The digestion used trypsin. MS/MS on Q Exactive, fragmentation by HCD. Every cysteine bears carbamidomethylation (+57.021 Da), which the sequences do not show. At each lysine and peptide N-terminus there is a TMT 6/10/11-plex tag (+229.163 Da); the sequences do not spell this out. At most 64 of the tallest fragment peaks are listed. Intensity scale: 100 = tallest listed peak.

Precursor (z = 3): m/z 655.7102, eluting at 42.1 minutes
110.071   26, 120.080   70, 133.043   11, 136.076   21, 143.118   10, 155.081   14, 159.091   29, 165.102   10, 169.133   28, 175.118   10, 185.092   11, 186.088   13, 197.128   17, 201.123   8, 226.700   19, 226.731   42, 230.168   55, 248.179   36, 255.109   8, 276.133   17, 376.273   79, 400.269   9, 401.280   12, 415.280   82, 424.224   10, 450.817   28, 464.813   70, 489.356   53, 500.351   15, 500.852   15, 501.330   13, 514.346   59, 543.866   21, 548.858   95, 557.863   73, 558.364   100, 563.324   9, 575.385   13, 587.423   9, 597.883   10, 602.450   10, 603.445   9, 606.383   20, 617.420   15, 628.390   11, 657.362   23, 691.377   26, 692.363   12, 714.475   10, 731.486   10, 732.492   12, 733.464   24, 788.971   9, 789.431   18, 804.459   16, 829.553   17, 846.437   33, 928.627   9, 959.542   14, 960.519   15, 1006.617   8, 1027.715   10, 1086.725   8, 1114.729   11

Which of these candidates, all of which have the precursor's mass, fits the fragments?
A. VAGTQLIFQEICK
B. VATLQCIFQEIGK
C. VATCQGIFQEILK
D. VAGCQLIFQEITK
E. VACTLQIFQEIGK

Best fit: C
Ion matches (b and y): 3 for A, 3 for B, 10 for C, 2 for D and 2 for E.

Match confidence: very high
Fragment ions:
* 376.273 = y(1)
* 120.080 = immonium F
* 230.168 = intact tag
* 489.356 = y(2)
* 846.437 = b(6)
* 789.431 = b(5)
* 959.542 = b(7)
* 501.330 = b(3)
* 133.043 = immonium C(cam)
* 731.486 = y(4)
* 602.450 = y(3)
* 714.475 = y(4)-17
* 400.269 = b(2)
* 1006.617 = y(6)